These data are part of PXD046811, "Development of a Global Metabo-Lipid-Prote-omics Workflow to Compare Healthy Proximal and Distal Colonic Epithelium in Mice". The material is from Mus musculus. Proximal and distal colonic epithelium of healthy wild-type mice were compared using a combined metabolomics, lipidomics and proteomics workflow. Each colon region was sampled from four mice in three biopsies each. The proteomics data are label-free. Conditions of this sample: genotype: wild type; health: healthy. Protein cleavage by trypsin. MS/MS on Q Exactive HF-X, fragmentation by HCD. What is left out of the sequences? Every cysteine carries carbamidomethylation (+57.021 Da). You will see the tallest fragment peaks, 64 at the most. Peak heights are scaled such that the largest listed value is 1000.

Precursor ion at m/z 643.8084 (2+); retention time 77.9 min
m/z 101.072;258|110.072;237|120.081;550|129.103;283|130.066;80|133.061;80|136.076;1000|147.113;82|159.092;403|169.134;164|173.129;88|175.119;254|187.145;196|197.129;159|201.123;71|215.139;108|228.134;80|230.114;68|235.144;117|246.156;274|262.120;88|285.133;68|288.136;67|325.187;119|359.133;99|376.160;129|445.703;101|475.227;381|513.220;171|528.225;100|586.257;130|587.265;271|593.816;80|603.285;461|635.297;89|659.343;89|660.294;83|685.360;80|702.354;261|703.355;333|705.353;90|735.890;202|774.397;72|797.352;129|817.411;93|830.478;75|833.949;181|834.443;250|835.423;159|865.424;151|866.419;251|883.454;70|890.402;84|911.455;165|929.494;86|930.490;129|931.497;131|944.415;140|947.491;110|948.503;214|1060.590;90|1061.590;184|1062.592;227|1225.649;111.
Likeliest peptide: LTQFHFHWGN
Confidence in the match: 99%
Mods: none; Intensity explained: 33%; Neutral mass: 1285.602 Da; Peptide ends: one end was not made by the enzyme
Annotation: immonium Q at 101.072; immonium H at 110.072; immonium F at 120.081; y1 at 133.061; immonium W at 159.092; a2 at 187.145; b2-18 at 197.129; b2 at 215.139; b3-18 at 325.187; y3-17 at 359.133; y3 at 376.160; y4 at 513.220; y8-17^2 at 528.225; y9^2 at 587.265; parent-17^2 at 635.297; y5 at 660.294; b6 at 774.397; y6 at 797.352; a7 at 883.454; b7 at 911.455; y7 at 944.415